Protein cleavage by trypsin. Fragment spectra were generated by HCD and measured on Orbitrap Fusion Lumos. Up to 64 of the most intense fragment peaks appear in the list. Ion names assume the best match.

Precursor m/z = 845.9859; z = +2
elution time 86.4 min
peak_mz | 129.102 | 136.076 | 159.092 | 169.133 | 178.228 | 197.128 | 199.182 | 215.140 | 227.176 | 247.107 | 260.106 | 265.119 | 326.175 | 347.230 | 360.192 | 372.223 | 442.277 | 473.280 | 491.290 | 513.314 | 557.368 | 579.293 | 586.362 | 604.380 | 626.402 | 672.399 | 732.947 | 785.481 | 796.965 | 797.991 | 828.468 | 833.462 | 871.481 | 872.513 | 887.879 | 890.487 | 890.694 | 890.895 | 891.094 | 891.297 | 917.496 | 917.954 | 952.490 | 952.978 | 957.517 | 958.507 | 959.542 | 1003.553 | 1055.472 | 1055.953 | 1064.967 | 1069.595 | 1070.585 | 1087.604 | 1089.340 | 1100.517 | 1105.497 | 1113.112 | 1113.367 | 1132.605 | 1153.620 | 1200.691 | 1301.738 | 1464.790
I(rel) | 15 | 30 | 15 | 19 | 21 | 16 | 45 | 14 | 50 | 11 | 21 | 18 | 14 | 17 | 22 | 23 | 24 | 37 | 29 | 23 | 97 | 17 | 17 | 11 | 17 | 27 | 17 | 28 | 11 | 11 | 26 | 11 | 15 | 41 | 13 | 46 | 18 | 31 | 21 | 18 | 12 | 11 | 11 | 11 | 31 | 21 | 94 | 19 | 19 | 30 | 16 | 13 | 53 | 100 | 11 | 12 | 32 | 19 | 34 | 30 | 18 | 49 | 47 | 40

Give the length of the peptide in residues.
Its length is 15 residues.

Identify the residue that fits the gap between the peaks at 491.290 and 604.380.
The match is leucine or isoleucine (L/I): gap 113.090, residue mass 113.084.

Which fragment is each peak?
y3 +SLK: 347.230
y5 +PL: 557.368
y6 +D: 672.399
y7 +I: 785.481
y8 +S: 872.513
y9 +S: 959.542
y10 +Q: 1087.604
y11 +L: 1200.691
y12 +T: 1301.738
y13 +Y: 1464.790
b2 +LI: 227.176
b4 +YT: 491.290
b5 +L: 604.380
y1-18: 129.102
y10-18: 1069.595
y10-17: 1070.585
b4-18: 473.280
b5-18: 586.362
a2: 199.182
int TL-18: 197.128
int TL: 215.140
int YT-18: 247.107
int YT: 265.119
int IDP: 326.175
immonium Y: 136.076

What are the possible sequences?
LIYTLQSSIDPLSLK [99%]
Likely interfering peptide: SGTHTLPVEQGDMQGHFSMSVPVESDIAPVAR (4+, m/z 845.66): y4 442.277, y5 513.314, y6 626.402, y11 1153.620